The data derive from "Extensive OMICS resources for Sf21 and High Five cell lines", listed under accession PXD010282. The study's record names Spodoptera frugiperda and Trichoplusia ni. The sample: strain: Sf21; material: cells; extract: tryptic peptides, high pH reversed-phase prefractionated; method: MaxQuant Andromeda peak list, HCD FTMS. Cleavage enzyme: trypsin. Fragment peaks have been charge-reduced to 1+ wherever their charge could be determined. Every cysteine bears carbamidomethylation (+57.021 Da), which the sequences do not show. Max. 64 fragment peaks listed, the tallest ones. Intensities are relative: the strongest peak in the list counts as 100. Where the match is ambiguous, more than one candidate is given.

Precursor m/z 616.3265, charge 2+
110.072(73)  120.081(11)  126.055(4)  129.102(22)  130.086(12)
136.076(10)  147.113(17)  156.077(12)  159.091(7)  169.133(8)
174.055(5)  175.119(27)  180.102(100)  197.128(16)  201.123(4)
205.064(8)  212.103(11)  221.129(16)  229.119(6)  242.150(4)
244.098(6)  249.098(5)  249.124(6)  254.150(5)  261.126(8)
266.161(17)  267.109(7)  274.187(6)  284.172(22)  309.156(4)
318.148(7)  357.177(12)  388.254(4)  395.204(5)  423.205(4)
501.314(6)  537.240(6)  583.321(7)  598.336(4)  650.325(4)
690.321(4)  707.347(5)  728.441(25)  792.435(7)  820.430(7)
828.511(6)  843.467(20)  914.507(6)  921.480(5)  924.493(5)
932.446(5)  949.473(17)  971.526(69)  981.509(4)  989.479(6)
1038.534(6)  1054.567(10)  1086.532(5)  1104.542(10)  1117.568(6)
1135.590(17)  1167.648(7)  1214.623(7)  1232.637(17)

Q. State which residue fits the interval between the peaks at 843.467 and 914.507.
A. A gap of 71.040 fits alanine (A), residue mass 71.037.

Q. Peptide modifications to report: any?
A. Yes. Present: oxidation on M2.

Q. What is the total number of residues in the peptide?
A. 11 residues in total.

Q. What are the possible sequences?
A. LM[+15.9949]GADLNNIVR
Confidence in the match: 99%
Competing matches: nothing close

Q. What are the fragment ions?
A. 175.12 [y1] | 197.13 [b2-CH4SO] | 254.15 [b3-CH4SO] | 261.13 [b2] | 274.19 [y2] | 318.15 [b3] | 357.18 [GADL internal] | 501.31 [y4] | 598.34 [y5-NH3] | 728.44 [y6] | 843.47 [y7] | 914.51 [y8] | 971.53 [y9] | 1054.57 [y10-CH4SO]

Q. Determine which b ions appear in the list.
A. b2 and b3.

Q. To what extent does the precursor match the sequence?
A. theoretical_mz=616.3268; error=-0.5 ppm.